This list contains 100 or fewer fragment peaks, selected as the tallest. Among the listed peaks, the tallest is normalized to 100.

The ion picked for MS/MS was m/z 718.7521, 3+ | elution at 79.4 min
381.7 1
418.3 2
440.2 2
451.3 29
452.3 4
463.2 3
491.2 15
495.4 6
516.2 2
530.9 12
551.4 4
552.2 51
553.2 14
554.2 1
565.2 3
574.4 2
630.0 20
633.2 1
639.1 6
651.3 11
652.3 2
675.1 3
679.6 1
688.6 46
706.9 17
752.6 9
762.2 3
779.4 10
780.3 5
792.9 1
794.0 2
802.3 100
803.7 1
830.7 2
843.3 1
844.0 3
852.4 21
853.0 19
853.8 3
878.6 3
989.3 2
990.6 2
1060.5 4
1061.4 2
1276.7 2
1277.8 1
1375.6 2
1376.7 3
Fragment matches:
m/z 451.3: y1
m/z 552.2: y2
m/z 651.3: y3
m/z 779.4: y4
m/z 878.6: y5
m/z 418.3: b1
m/z 1060.5: b7
m/z 530.9: b7^2+
m/z 1276.7: b9
m/z 639.1: b9^2+
m/z 1375.6: b10
m/z 688.6: b10^2+
m/z 752.6: b11^2+
m/z 802.3: b12^2+
m/z 852.4: b13^2+
m/z 565.2: b8-H2O^2+
m/z 630.0: b9-H2O^2+
m/z 452.3: y1 13C
m/z 553.2: y2 13C
m/z 652.3: y3 13C
m/z 780.3: y4 13C
m/z 1061.4: b7 13C
m/z 1277.8: b9 13C
Putative peptide: [+304.2071]-LAWTNVASEVQVTK[+304.2071]
Match confidence: firm, 99%
PTMs: a TMTpro tag on the N-terminus and a TMTpro tag on K14
Elemental formula: C85[13C]14H162N20[15N]4O28
Backbone bonds with an ion: 7 of 13
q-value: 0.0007
Taxon: Homo sapiens

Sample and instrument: Taxon: Homo sapiens. For digestion, trypsin was used. Peptides were fragmented with CID and the spectra were recorded on Orbitrap Fusion Lumos. Fragment m/z values are accurate only to about 0.5.